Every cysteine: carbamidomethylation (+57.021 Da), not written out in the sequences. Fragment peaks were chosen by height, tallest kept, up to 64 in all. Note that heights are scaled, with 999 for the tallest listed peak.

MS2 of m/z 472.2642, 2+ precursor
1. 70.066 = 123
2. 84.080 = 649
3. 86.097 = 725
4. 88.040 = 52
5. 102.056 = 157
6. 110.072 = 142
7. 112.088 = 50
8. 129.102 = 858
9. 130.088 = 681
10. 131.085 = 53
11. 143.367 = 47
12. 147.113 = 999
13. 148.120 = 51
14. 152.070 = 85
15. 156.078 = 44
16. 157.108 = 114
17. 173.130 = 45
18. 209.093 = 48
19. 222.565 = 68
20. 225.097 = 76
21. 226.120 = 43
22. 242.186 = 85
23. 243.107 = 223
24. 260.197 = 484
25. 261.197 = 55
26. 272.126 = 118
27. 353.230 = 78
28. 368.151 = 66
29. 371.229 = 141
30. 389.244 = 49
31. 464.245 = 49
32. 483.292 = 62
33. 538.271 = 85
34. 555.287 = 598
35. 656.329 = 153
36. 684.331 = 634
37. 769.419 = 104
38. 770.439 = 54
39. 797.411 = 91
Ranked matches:
- RPVSDELK, very strong, 99%
PTMs: none
Molecular formula: C40H70N12O14
Backbone bonds with an ion: 4 of 7
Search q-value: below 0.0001
From protein: Lipoprotein, putative (SPD_0179, A0A0H2ZMJ7)
Residues: 86-93
Taxon: Streptococcus pneumoniae
Interpreted peaks: 70.066: Imm-P; 84.080: Imm-K-NH3; 86.097: Imm-L/I; 88.040: Imm-D; 102.056: Imm-E; 112.088: Imm-R-NH3; 129.102: y1-H2O; 130.088: y1-NH3; 147.113: y1; 242.186: y2-H2O; 260.197: y2; 353.230: b3; 371.229: y3-H2O; 389.244: y3; 555.287: b5; 684.331: b6; 769.419: a7; 797.411: b7

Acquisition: Species in the dataset: Streptococcus pneumoniae TIGR4 and Streptococcus pneumoniae D39. Peptides were produced with trypsin as the protease. Spectra were acquired on Q Exactive HF.